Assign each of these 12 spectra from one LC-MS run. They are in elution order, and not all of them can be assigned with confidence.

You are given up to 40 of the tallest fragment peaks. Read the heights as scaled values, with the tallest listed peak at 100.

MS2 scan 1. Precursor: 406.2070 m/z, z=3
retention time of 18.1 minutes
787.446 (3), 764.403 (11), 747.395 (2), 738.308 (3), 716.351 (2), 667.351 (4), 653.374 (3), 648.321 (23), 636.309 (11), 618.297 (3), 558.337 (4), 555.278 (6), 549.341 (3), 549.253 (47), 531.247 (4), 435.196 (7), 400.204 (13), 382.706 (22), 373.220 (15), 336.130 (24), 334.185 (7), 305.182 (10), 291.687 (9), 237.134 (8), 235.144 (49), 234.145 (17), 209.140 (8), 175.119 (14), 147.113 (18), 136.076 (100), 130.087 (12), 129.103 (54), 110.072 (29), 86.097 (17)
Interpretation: ESHVPYRNSK
P(correct): 0.90
Matched peaks:
136.08	Y immonium
129.10	y1-H2O
110.07	H immonium
336.13	b3-H2O
382.71	y6 2+
147.11	y1
234.15	y2
400.20	precursor-H2O 3+
130.09	y1-NH3
764.40	y6
209.14	int. HV-CO
237.13	int. HV
435.20	b4-H2O
334.19	y8 3+
667.35	y5
618.30	int. PYRNS

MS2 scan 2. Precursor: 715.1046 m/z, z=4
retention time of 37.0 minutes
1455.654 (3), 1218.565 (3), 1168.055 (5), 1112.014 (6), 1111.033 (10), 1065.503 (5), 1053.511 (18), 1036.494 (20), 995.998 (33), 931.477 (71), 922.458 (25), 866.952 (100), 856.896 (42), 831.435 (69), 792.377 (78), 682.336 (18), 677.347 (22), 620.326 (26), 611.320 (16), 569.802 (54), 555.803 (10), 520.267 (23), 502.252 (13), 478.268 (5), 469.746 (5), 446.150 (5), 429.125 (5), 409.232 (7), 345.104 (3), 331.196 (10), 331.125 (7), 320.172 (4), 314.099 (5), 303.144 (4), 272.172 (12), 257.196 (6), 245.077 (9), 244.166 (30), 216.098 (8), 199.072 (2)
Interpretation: KKEEDVGVERGNLETHEDSQVFSPK
P(correct): 0.90
Matched peaks:
244.17	y2
922.46	y16 2+
1036.49	y9
331.20	y3
257.20	b2
478.27	y4

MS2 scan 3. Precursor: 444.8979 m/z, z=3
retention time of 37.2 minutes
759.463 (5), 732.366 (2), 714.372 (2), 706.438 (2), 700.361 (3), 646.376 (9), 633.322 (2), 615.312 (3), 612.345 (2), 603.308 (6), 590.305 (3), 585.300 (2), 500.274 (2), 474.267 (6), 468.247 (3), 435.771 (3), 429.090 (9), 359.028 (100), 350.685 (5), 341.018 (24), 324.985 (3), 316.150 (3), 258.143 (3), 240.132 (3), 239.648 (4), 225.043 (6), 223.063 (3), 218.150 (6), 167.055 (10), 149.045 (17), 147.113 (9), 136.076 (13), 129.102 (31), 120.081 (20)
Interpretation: EKLDFPEAQQK
P(correct): 0.99
Matched peaks:
129.10	y1-H2O
120.08	F immonium
147.11	y1
474.27	y4
603.31	y5
350.69	y6 2+
615.31	b5-H2O
468.25	b4-H2O
240.13	b2-H2O
258.14	b2
700.36	y6
585.30	y5-H2O
633.32	b5

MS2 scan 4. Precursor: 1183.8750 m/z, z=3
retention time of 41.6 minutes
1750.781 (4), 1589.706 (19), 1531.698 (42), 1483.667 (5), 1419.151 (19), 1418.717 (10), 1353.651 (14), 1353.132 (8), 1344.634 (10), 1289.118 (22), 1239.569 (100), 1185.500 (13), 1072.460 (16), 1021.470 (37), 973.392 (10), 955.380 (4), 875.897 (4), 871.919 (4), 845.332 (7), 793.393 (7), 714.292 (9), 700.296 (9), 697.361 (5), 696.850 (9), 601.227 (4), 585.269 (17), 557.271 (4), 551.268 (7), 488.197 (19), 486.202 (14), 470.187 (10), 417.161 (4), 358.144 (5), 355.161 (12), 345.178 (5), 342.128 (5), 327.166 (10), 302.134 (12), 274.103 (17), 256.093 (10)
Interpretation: ADSVDPEMQVPENTASKGEGDAKERDLESTSEK
P(correct): 0.90
Matched peaks:
1239.57	y23 2+
1531.70	y28 2+
1289.12	y24 2+
488.20	b5
585.27	int. PEMQV
274.10	b3
1072.46	b10
486.20	int. PEMQ
302.13	int. DSV
355.16	b4-H2O
470.19	b5-H2O
973.39	b9
256.09	b3-H2O
1344.63	y25-NH3 2+
696.85	y12 2+
714.29	b7
1353.13	y25 2+
551.27	y5
793.39	y7
845.33	b8
358.14	int. PEM
345.18	y3-H2O
342.13	int. DPE
1750.78	y16
955.38	b9-H2O
875.90	y16 2+
417.16	int. DSVD

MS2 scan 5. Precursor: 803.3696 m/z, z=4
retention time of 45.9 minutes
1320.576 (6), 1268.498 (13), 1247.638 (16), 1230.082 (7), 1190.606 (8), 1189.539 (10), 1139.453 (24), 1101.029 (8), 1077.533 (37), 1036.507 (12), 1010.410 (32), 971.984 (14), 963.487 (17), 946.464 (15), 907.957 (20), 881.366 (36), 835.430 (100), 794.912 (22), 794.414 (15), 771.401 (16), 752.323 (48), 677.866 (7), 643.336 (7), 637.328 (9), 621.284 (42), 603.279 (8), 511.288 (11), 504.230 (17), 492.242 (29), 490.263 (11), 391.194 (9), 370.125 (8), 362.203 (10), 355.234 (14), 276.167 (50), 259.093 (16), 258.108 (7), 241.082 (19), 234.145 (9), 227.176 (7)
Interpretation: ILQLKESRQEEMNSQQEEEEMETDTR
P(correct): 0.99
Matched peaks:
276.17	y2
752.32	y6
621.28	y5
881.37	y7
1010.41	y8
492.24	y4
1139.45	y9
907.96	b15 2+
241.08	int. EE-H2O
259.09	int. EE
971.98	b16 2+
355.23	b3
1268.50	y10
1036.51	b17 2+
391.19	y3
603.28	y5-H2O
1101.03	b18 2+
227.18	b2
1230.08	b20 2+
258.11	int. QE
677.87	b11 2+
Probable co-eluting peptide: LGTSGLNQPTFQQSK (2+, m/z 803.41): y2 234.15, y3 362.20, y4 490.26, y5 637.33, b7 643.34, b8 771.40, y7 835.43, y8 963.49, y9 1077.53, y11 1247.64

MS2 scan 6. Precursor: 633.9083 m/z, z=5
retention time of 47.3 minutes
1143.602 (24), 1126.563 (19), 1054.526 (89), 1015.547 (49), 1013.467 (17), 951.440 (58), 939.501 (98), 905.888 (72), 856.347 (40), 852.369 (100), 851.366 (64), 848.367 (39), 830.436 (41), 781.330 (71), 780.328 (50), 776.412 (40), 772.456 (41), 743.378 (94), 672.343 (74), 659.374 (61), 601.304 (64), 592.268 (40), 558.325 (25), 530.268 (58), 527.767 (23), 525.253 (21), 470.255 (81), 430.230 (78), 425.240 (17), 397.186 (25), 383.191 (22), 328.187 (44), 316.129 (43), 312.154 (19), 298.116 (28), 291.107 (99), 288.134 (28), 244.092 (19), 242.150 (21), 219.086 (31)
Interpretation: VDGSQGDRGQMNHNGAWVLQDQLTKPEGK
P(correct): 0.90
Matched peaks:
430.23	y4
905.89	b17 2+
659.37	y6
1015.55	y9
772.46	y7
558.33	y5
1143.60	y10
Probable co-eluting peptide: LVDPVAAAGGPGSR (2+, m/z 633.84): b3 328.19, b4 425.24, y6 530.27, y7 601.30, y8 672.34, y9 743.38, y11 939.50, y12 1054.53

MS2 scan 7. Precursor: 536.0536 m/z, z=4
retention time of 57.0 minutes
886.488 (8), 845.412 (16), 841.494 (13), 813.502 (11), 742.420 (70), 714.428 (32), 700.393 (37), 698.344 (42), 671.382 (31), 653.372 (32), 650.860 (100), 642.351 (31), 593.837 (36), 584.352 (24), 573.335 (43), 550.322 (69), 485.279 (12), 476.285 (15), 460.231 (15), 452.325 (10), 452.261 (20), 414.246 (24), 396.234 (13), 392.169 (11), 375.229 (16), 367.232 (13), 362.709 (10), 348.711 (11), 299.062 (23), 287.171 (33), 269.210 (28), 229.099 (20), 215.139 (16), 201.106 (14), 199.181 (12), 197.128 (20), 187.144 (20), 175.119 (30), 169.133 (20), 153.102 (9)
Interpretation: RGLSLGSAVNSPVLFSPAGRR
P(correct): 0.90
Matched peaks:
650.86	y12 2+
742.42	b8
550.32	y10 2+
700.39	y13 2+
593.84	y11 2+
653.37	b7-H2O
714.43	a8
671.38	b7
642.35	y12-NH3 2+
175.12	y1
584.35	b6
414.25	b4
452.26	y8 2+
169.13	int. PV-CO
197.13	int. PV
841.49	b9
362.71	b8-H2O 2+
886.49	y8-NH3

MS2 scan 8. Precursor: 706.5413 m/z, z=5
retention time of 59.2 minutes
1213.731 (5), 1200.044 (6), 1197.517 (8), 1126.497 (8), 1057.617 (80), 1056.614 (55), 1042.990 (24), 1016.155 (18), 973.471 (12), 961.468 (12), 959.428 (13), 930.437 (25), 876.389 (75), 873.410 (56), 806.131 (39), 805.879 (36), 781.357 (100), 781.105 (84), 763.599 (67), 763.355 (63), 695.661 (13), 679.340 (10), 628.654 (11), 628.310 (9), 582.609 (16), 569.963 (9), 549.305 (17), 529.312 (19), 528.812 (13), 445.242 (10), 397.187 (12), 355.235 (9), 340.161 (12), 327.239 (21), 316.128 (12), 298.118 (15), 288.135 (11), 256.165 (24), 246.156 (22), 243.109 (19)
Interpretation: AANQVEETLHTHLPQNPETNFRDSSYPFASK
P(correct): 0.60
Matched peaks:
873.41	y15 2+
930.44	y16 2+
1042.99	y18 2+
549.31	y5
582.61	y15 3+
695.66	y18 3+

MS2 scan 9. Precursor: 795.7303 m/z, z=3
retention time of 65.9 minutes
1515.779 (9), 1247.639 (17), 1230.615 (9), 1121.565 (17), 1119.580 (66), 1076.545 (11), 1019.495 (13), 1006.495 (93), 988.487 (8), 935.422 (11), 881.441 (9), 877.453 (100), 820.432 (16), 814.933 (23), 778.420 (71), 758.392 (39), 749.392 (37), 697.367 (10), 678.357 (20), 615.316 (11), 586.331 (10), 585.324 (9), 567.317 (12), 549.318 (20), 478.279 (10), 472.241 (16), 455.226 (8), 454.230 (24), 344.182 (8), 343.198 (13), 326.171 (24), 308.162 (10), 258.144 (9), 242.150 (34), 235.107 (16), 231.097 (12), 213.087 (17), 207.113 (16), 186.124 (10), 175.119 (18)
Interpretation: YALNYLELFHTTTEQEKER
P(correct): 0.60
Matched peaks:
175.12	y1
1121.57	y9
207.11	a2
235.11	b2
1019.50	y16 2+
Probable co-eluting peptide: ETLQLEGAAEAGFVR (2+, m/z 795.91): b2 231.10, b3 344.18, b4 472.24, y4 478.28, y5 549.32, b5 585.32, y6 678.36, y7 749.39, y8 820.43, y9 877.45, y10 1006.50, y11 1119.58, y12 1247.64

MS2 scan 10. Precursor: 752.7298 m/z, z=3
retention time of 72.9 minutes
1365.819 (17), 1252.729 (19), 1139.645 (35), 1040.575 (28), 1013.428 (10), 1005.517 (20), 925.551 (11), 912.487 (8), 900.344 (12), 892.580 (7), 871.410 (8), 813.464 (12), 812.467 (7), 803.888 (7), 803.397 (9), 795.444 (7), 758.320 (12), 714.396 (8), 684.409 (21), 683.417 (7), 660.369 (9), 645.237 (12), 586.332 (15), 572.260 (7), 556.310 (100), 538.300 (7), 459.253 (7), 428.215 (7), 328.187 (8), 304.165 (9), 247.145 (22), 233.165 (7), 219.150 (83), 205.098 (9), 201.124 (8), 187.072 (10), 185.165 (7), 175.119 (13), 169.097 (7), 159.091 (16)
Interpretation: VFGEEDDVLIVDLQKPPTNK
P(correct): 0.99
Matched peaks:
556.31	y5
219.15	a2
1139.65	y10
1040.58	y9
247.15	b2
684.41	y6
1005.52	y18 2+
1252.73	y11
1365.82	y12
925.55	y8
187.07	int. GE
304.17	b3
205.10	int. FG
912.49	y16 2+
328.19	int. DVL
538.30	y5-H2O
683.42	y12 2+
812.47	y7
459.25	y4
795.44	y7-NH3

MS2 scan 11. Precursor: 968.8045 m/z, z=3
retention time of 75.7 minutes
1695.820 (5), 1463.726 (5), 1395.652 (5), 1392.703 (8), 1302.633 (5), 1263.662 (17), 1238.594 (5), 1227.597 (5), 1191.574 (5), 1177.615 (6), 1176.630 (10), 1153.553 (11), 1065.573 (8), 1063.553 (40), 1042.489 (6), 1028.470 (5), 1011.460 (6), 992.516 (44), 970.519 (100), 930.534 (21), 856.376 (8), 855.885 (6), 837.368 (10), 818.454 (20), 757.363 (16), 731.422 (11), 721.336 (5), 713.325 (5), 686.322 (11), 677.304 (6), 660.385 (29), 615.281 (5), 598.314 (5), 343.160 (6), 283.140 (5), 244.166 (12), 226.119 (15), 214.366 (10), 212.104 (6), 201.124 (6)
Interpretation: QGENKENLDGGLDAAESLASSSAPAGFIR
P(correct): 0.90
Matched peaks:
992.52	y10
1063.55	y11
660.39	y6
818.45	y8
1263.66	y13
226.12	int. PAG
686.32	b6
731.42	y7
1176.63	y12
1392.70	y14
856.38	b17-NH3 2+
855.89	b17-H2O 2+
343.16	int. NLD
677.30	b13-NH3 2+
201.12	int. SL
1028.47	b9
721.34	b14 2+
1463.73	y15

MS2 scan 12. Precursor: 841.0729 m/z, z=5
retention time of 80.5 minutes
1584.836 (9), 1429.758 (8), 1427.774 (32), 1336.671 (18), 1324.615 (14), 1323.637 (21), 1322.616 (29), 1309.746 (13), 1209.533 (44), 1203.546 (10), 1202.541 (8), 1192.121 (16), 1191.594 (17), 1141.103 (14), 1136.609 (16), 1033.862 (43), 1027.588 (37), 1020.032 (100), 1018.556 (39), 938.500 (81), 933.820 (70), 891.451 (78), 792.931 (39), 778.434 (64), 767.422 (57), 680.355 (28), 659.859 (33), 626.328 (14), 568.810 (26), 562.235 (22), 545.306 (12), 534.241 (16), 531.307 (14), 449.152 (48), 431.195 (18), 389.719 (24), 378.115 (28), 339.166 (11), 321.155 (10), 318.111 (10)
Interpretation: QRVFPMDAKPSLLTPPGSILISSPIKPNPLDLPQLQHR
P(correct): 0.60
Matched peaks:
778.43	y6
1018.56	b19 2+
792.93	b14 2+
1427.77	y12
389.72	y6 2+
531.31	b4
1584.84	b14
Probable co-eluting peptide: MMDAIKGTMTEIYNDLSKNTTGSTIAEIRR (4+, m/z 840.92): b3 378.12, b4 449.15, b5 562.24, b11 1209.53, b12 1322.62

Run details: Material from Mus musculus was analysed. Digestion: trypsin. The fragmentation method was HCD, and the measurements were made on Q Exactive HF-X.